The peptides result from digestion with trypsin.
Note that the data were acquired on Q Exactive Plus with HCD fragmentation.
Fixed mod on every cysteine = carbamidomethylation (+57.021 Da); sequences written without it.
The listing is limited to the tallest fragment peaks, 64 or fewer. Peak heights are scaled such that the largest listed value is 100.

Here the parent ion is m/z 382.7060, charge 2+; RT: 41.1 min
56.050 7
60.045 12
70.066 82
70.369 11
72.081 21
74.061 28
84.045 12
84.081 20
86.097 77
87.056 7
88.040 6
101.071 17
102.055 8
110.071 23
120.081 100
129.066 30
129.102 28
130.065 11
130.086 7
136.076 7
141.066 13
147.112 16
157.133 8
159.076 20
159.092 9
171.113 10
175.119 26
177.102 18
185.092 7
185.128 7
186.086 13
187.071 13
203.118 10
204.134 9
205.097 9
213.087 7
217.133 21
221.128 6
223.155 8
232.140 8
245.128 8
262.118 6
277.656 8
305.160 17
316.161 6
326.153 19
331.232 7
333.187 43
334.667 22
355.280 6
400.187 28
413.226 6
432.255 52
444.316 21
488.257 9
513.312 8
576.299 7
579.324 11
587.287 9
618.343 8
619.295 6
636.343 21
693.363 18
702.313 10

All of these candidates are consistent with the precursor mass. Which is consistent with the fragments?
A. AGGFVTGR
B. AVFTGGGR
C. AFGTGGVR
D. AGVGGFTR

AGGFVTGR, choice A. b and y ions with a match: 9 for A, 4 for B, 2 for C and 4 for D.

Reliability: high
Peak annotations: 72.081 imm V | 74.061 imm T | 101.071 a2 | 120.081 imm F | 129.066 b2 | 175.119 y1 | 186.086 b3 | 232.140 y2 | 262.118 internal GGF | 316.161 y3-NH3 | 333.187 y3 | 432.255 y4 | 579.324 y5 | 636.343 y6 | 693.363 y7